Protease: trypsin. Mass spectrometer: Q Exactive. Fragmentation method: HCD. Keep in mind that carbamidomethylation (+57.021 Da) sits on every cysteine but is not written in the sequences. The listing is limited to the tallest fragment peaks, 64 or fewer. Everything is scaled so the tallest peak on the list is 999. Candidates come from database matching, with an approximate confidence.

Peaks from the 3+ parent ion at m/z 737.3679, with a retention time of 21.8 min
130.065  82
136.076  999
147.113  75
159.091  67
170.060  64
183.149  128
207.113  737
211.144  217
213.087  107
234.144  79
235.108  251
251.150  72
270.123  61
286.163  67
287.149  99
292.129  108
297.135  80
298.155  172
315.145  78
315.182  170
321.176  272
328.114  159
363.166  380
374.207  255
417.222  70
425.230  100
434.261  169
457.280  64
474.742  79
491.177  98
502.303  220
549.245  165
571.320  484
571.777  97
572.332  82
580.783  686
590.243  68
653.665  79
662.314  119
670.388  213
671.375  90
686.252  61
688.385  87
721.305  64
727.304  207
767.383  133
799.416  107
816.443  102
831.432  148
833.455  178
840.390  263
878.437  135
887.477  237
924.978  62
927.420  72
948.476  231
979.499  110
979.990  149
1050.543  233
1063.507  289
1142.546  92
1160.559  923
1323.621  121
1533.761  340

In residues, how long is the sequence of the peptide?
18 residues long.

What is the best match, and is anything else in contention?
AYQWKPLYPDDYVHISSK
Confidence: near certain, 99%
Alternatives: none found

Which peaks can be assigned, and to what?
y1 147.113, y2 234.144, y3 321.176, y4 434.261, y5 571.320, y5^2+ 286.163, y6 670.388, y7 833.455, y8 948.476, y8^2+ 474.742, y9 1063.507, y10 1160.559, y10^2+ 580.783, y11 1323.621, y11^2+ 662.314, y13 1533.761, y13^2+ 767.383, y14^2+ 831.432, b2 235.108, b3 363.166, b4 549.245, b7 887.477, b8 1050.543, y10-H2O 1142.546, y10-H2O^2+ 571.777, y16-H2O^2+ 979.499, a2 207.113, internal-PL-CO 183.149, internal-PL 211.144, internal-PD 213.087, internal-HI 251.150, internal-QW-CO 287.149, internal-YQ 292.129, internal-QW 315.145, internal-WK 315.182, internal-PDD 328.114, internal-PLY 374.207, internal-YPDD 491.177, internal-KPLY 502.303, internal-PDDYV 590.243, internal-PDDYVH 727.304, imm Y 136.076, imm W 159.091

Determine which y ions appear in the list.
y1, y2, y3, y4, y5, y6, y7, y8, y9, y10, y11, y13 and y14.

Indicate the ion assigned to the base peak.
The identity of the m/z 136.076 peak is imm Y: the immonium ion of tyrosine.

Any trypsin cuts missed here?
Count: 0.